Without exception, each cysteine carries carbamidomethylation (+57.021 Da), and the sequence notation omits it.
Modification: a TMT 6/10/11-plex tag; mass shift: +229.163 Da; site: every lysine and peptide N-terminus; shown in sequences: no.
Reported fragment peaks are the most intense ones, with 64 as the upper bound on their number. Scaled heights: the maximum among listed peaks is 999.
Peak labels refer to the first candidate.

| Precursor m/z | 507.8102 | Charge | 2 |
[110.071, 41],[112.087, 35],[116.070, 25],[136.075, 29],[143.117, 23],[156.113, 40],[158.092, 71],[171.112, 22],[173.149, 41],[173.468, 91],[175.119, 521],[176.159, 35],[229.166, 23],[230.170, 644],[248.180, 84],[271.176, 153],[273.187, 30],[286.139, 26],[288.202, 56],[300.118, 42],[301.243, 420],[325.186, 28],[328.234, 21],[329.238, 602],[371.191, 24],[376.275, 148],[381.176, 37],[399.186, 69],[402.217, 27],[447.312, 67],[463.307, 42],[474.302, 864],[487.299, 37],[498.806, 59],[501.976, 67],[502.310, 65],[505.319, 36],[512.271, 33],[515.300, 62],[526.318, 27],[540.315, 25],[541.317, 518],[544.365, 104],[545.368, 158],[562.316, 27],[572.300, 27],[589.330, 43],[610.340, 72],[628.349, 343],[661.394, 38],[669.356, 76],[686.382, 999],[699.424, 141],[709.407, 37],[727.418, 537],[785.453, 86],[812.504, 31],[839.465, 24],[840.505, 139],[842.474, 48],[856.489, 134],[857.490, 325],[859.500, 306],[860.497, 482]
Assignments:
| m/z | ion |
|---|---|
| 112.087 | Imm-R-NH3 |
| 158.092 | y1-NH3 |
| 175.119 | y1 |
| 230.170 | cleaved tag |
| 271.176 | y2-NH3 |
| 288.202 | y2 |
| 300.118 | int(PDS) |
| 301.243 | a1 |
| 329.238 | b1 |
| 399.186 | int(PDSV) |
| 474.302 | y4 |
| 498.806 | p-H2O^2 |
| 512.271 | int(PDSVI) |
| 541.317 | b3 |
| 572.300 | y5-NH3 |
| 589.330 | y5 |
| 610.340 | b4-H2O |
| 628.349 | b4 |
| 669.356 | y6-NH3 |
| 686.382 | y6 |
| 699.424 | a5 |
| 709.407 | b5-H2O |
| 727.418 | b5 |
| 812.504 | a6 |
| 840.505 | b6 |
Sequences that fit: {"VPDSVIR": "99%"}
PTMs: only the fixed ones | Elemental formula: C42[13C]4H80N11[15N]O13 | Precursor error: -1.4 ppm | Bond coverage: 6 of 6 | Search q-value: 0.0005 | Protein match: Translocation protein (Sec66)-like protein (CTHT_0009430, G0S0B5) | Residues: 72-78 | Observed mass: 1013.606 Da

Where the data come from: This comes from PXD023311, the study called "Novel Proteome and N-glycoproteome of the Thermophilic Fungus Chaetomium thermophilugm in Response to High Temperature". The sample under study is from Thermochaetoides thermophila. Sample conditions: strain: CGMCC 3.17990; material: mycelium; medium: CCM medium; time: 3 days growth; temperature: 30, 50 and 55 °C mixed in one TMT set; fraction: 5. Digestion: trypsin. Tandem mass spectra were obtained on Q Exactive Plus by means of HCD fragmentation.